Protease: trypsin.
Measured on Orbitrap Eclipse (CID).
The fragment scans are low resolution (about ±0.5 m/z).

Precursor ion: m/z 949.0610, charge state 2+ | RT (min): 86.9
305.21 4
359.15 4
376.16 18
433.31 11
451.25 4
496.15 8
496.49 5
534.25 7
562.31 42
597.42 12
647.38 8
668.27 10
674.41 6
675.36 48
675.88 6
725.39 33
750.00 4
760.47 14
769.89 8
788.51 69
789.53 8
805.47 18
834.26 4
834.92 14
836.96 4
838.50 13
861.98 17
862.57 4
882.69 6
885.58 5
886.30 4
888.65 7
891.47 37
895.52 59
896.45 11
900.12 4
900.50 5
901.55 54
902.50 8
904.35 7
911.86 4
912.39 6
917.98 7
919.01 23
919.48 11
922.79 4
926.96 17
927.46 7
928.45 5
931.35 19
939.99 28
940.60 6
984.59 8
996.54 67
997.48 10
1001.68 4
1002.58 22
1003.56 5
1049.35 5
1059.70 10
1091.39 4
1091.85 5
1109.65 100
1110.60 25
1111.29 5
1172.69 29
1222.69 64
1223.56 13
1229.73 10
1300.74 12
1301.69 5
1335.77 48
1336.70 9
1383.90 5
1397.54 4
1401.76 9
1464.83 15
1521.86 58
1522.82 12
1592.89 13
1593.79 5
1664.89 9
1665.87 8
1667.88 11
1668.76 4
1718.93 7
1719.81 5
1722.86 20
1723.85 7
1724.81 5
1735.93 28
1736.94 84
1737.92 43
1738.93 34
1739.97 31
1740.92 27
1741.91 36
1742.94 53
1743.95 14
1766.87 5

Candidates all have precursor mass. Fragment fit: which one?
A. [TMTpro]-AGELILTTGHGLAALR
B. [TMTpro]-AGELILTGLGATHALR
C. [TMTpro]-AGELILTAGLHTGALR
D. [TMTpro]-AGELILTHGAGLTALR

Candidate B. The matched b and y ions number 20 for A, 29 for B, 20 for C and 20 for D.

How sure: 99%
Identified fragments:
ion	m/z
y3 +ALR	359.15
y4 +H	496.15
y5 +T	597.42
y6 +A	668.27
y7 +G	725.39
y8 +L	838.50
y9 +G	895.52
y10 +T	996.54
y11 +L	1109.65
y12 +I	1222.69
y13 +L	1335.77
y14 +E	1464.83
y15 +G	1521.86
b1 +[TMTpro]-A	376.16
b2 +G	433.31
b3 +E	562.31
b4 +L	675.36
b5 +I	788.51
b6 +L	901.55
b7 +T	1002.58
b8 +G	1059.70
b9 +L	1172.69
b10 +G	1229.73
b11 +A	1300.74
b12 +T	1401.76
b13++ +H	769.89
b14++ +A	805.47
b15 +L	1722.86
b15++	861.98
b7-H2O	984.59
b12-H2O	1383.90
a3	534.25
a4	647.38
a5	760.47
prec-H2O++	939.99
b5 M+1	789.53
y9 M+1	896.45
b6 M+1	902.50
y10 M+1	997.48
b7 M+1	1003.56
y11 M+1	1110.60
y12 M+1	1223.56
b11 M+1	1301.69
y13 M+1	1336.70
y15 M+1	1522.82
b15 M+1	1723.85